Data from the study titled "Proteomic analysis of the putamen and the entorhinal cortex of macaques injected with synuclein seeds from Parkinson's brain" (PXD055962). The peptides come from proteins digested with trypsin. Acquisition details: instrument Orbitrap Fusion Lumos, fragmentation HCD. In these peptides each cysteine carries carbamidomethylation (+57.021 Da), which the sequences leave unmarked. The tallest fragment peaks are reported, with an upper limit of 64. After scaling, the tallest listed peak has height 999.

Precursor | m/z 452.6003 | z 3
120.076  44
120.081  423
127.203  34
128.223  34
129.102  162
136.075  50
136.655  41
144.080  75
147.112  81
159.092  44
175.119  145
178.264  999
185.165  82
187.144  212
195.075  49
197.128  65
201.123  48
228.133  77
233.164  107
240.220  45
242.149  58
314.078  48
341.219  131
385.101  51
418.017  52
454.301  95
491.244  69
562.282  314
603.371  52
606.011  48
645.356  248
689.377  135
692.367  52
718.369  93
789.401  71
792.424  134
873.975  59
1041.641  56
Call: IVQLLAGVADQTK (0.99)
Monoisotopic mass: 1354.7820 Da; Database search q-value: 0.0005; Measured neutral mass: 1354.779 Da
Interpreted peaks:
120.076  44 (?)
120.081  423 (?)
127.203  34 (?)
128.223  34 (?)
129.102  162 (y(1)-H2O)
136.075  50 (?)
136.655  41 (?)
144.080  75 (?)
147.112  81 (y(1))
159.092  44 (?)
175.119  145 (?)
178.264  999 (?)
185.165  82 (a(2))
187.144  212 (?)
195.075  49 (?)
197.128  65 (?)
201.123  48 (?)
228.133  77 (internal AGV)
233.164  107 (?)
240.220  45 (?)
242.149  58 (internal LAG)
314.078  48 (?)
341.219  131 (b(3))
385.101  51 (?)
418.017  52 (?)
454.301  95 (b(4))
491.244  69 (y(4))
562.282  314 (y(5))
603.371  52 (?)
606.011  48 (?)
645.356  248 (?)
689.377  135 (?)
692.367  52 (?)
718.369  93 (y(7))
789.401  71 (y(8))
792.424  134 (?)
873.975  59 (?)
1041.641  56 (?)